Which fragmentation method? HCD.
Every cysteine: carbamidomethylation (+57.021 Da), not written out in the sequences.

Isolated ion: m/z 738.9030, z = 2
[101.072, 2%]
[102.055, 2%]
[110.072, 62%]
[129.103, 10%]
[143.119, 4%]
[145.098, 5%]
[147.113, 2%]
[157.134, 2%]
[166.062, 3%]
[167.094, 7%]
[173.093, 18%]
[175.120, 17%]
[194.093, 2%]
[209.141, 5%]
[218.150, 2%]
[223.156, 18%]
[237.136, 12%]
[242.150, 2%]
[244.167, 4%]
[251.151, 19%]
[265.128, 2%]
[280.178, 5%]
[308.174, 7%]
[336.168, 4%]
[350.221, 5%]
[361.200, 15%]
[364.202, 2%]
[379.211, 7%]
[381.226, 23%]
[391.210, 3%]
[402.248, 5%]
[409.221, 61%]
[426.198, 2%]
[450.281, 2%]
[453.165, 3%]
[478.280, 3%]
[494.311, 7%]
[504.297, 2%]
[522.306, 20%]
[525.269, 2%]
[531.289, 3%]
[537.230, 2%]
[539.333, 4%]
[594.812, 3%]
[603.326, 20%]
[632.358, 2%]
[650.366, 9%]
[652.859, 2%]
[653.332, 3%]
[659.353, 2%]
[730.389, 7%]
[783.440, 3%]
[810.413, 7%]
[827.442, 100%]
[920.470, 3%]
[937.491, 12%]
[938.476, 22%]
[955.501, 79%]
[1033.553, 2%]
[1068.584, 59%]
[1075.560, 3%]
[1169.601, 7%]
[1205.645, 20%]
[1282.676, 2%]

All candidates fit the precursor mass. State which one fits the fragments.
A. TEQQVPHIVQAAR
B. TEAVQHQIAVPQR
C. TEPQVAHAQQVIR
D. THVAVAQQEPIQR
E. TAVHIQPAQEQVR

E - TAVHIQPAQEQVR. Tally of matched b and y ions: 1 for A, 1 for B, 1 for C, 3 for D and 16 for E.

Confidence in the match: 99%
Annotated peaks:
y7 827.442
y8 955.501
H immonium 110.072
b4 409.221
y9 1068.584
a4 381.226
y8-NH3 938.476
y10 1205.645
b5 522.306
y10++ 603.326
internal HI 251.151
internal HI-CO 223.156
b2 173.093
y1 175.120
y8-H2O 937.491
internal VH 237.136
b6 650.366
internal HIQ 379.211
y7-NH3 810.413
a5 494.311
internal AVH 308.174
y6 730.389
a2 145.098
internal VHI 350.221
y3 402.248
internal VH-CO 209.141
a3 244.167
y10-NH3++ 594.812
y4 531.289
internal PAQEQV 653.332
b4-H2O 391.210
internal VHIQ 478.280
b10 1075.560
Q immonium 101.072
b5-H2O 504.297
b6-H2O 632.358
internal PAQE 426.198
y5 659.353
internal IQ 242.150
y11++ 652.859
E immonium 102.055